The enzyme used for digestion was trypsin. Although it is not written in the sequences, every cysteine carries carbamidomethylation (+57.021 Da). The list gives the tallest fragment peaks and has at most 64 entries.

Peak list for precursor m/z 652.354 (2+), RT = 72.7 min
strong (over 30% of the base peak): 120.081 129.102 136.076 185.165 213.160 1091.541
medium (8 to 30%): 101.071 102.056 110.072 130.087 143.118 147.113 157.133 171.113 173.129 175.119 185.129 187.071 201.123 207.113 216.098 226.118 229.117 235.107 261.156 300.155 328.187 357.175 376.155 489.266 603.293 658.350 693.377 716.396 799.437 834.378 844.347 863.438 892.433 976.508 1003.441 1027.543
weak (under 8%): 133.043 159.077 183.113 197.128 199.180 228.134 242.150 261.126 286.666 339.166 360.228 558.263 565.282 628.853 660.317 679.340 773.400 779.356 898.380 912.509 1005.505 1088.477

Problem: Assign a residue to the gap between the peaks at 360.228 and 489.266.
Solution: That is a gap of 129.038, so it matches glutamate (E) (residue mass 129.043).

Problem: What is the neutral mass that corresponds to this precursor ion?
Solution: 1302.693 Da, found by subtracting 1.00728 from the m/z and multiplying the difference by 2.

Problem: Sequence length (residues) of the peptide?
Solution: 11 amino acid residues.

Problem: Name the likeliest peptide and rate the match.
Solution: IVDLM[Oxidation]LNEVNK
ID confidence: 0.90

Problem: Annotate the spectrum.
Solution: 185.165 a2, 129.102 y1-H2O, 1091.541 y9, 213.160 b2, 328.187 b3, 147.113 y1, 1027.543 y9-CH4SO, 863.438 y7, 261.156 y2, 716.396 y6, 102.056 imm. E, 130.087 y1-NH3, 799.437 y7-CH4SO, 357.175 int LNE, 976.508 y8, 489.266 y4, 376.155 int DLM[Oxidation], 339.166 int LNE-H2O, 360.228 y3, 912.509 y8-CH4SO

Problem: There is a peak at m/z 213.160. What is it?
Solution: At m/z 213.160 the ion is b2, which denotes the first 2 residues (IV), charge 1+.

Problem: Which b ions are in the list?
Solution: b2 and b3.